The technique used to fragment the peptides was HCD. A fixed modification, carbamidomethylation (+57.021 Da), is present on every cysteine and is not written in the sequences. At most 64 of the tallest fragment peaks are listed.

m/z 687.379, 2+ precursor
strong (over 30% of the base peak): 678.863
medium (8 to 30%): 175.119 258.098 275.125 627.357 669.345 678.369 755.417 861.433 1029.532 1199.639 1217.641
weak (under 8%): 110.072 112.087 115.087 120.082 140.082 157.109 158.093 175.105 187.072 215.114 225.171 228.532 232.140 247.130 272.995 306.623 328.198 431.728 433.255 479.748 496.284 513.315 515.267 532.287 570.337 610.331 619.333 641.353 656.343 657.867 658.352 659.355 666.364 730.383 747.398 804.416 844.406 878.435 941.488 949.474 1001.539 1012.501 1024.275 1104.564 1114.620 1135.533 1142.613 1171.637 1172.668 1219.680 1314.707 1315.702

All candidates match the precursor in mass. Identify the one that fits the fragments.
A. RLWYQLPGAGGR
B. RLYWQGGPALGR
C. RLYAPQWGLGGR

Selected: B, RLYWQGGPALGR.

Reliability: strong, 90%
What each peak is: imm R-NH3 (112.087), y1-H2O (157.109), y1-NH3 (158.093), y1 (175.119), y2-NH3 (215.114), y2 (232.140), y3-NH3 (328.198), b3 (433.255), b8^2+ (479.748), y5-NH3 (496.284), y5 (513.315), b9^2+ (515.267), y6 (570.337), y7-NH3 (610.331), b4 (619.333), y7 (627.357), prec-H2O^2+ (678.369), prec-NH3^2+ (678.863), b5 (747.398), y8 (755.417), b6 (804.416), b7-NH3 (844.406), b7 (861.433), y9 (941.488), a9 (1001.539), b9-NH3 (1012.501), b9 (1029.532), y10 (1104.564), a10 (1114.620), b10 (1142.613), a11 (1171.637), b11 (1199.639), y11 (1217.641)